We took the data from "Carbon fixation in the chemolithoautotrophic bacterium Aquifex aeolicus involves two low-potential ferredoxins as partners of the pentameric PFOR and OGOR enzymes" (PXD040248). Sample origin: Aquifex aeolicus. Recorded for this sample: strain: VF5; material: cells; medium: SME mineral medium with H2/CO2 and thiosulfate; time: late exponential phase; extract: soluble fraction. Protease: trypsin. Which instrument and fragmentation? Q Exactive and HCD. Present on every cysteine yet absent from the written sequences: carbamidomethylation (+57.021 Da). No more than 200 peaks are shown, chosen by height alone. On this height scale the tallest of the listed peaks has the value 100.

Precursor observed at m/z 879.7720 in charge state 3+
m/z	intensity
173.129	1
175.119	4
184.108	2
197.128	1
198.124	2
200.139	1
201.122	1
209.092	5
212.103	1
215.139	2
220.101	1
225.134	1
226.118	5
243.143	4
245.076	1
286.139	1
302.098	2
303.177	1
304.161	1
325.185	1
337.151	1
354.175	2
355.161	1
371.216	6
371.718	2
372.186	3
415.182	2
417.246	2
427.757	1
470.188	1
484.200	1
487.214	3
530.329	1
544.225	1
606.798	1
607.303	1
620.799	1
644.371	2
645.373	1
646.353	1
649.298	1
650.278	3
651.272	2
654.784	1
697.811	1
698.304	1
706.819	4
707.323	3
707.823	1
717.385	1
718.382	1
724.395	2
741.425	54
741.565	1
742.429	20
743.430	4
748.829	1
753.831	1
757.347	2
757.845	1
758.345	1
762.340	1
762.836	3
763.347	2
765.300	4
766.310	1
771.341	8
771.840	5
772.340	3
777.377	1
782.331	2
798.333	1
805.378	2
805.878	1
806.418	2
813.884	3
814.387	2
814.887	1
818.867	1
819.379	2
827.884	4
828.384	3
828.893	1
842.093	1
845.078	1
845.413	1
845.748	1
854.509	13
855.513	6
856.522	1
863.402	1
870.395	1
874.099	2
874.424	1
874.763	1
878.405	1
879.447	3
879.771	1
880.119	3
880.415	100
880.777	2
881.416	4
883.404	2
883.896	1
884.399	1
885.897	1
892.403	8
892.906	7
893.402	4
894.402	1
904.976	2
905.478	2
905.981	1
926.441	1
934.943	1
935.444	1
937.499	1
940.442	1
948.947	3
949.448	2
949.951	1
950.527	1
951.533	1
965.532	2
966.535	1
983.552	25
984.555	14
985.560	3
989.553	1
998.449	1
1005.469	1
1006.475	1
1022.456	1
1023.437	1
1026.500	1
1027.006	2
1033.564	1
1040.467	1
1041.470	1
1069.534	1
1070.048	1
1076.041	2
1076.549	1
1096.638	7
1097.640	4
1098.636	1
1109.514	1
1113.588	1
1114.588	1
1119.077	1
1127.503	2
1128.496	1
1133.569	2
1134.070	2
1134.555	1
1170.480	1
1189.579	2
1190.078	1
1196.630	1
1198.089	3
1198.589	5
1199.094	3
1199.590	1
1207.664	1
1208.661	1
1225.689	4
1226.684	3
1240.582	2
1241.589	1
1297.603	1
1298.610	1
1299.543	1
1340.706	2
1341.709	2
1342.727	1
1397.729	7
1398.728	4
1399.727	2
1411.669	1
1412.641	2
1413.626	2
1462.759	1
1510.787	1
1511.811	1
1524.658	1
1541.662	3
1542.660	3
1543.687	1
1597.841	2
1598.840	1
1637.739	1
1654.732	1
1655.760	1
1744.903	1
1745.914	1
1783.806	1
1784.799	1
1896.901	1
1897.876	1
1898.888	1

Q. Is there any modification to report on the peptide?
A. No reportable modification.

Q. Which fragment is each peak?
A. 173.129: internal-SL-CO, 175.119: y1, 184.108: internal-PN-CO, 201.122: internal-SL, 212.103: internal-PN, 225.134: b2-H2O, 226.118: b2-NH3, 243.143: b2, 245.076: internal-ED, 286.139: internal-LGD, 302.098: internal-GDE, 304.161: y2, 325.185: internal-IPN, 354.175: b3-H2O, 355.161: b3-NH3, 371.216: y6^2, 371.718: y6^2 13C, 372.186: b3, 415.182: internal-LGDE, 417.246: y3, 427.757: y7^2, 470.188: b4-NH3, 487.214: b4, 530.329: y4, 620.799: b10^2, 644.371: y5, 645.373: y5 13C, 650.278: b5, 697.811: b12-H2O^2, 698.304: b12-NH3^2, 706.819: b12^2, 707.323: b12^2 13C, 707.823: b12^2 13C2, 724.395: y6-NH3, 741.425: y6, 742.429: y6 13C, 743.430: y6 13C2, 762.340: b13-H2O^2, 762.836: b13-NH3^2, 765.300: b6, 766.310: b6 13C, 771.341: b13^2, 771.840: b13^2 13C, 772.340: b13^2 13C2, 827.884: b14^2, 828.384: b14^2 13C, 828.893: b14^2 13C2, 854.509: y7, 855.513: y7 13C, 856.522: y7 13C2, 874.099: precursor-NH3^3, 879.771: precursor^3, 883.404: b15-H2O^2, 892.403: b15^2, 892.906: b15^2 13C, 893.402: b15^2 13C2, 940.442: b16-NH3^2, 948.947: b16^2, 949.448: b16^2 13C, 949.951: b16^2 13C2, 965.532: y8-H2O, 966.535: y8-H2O 13C, 983.552: y8, 984.555: y8 13C, 985.560: y8 13C2, 1022.456: b8-H2O, 1023.437: b8-NH3, 1040.467: b8, 1041.470: b8 13C, 1076.041: y18^2, 1076.549: y18^2 13C, 1096.638: y9, 1097.640: y9 13C, 1098.636: y9 13C2, 1127.503: b9, 1133.569: y19^2, 1134.070: y19^2 13C, 1189.579: y20-NH3^2, 1190.078: y20-NH3^2 13C, 1198.089: y20^2, 1198.589: y20^2 13C, 1199.094: y20^2 13C2, 1199.590: y20^2 13C3, 1207.664: y10-H2O, 1208.661: y10-NH3, 1225.689: y10, 1226.684: y10 13C, 1240.582: b10, 1241.589: b10 13C, 1297.603: b11, 1298.610: b11 13C, 1340.706: y11, 1341.709: y11 13C, 1397.729: y12, 1398.728: y12 13C, 1399.727: y12 13C2, 1412.641: b12, 1524.658: b13-NH3, 1541.662: b13, 1542.660: b13 13C, 1597.841: y14, 1598.840: y14 13C, 1637.739: b14-NH3, 1744.903: y15, 1745.914: y15 13C, 1783.806: b15, 1784.799: b15 13C, 1896.901: b16

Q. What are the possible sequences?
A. NKEDYDKFSLGDEIEIPNLIER [0.99]

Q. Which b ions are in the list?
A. b2, b3, b4, b5, b6, b8, b9, b10, b11, b12, b13, b14, b15 and b16.

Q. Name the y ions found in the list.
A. y1, y2, y3, y4, y5, y6, y7, y8, y9, y10, y11, y12, y14, y15, y18, y19 and y20.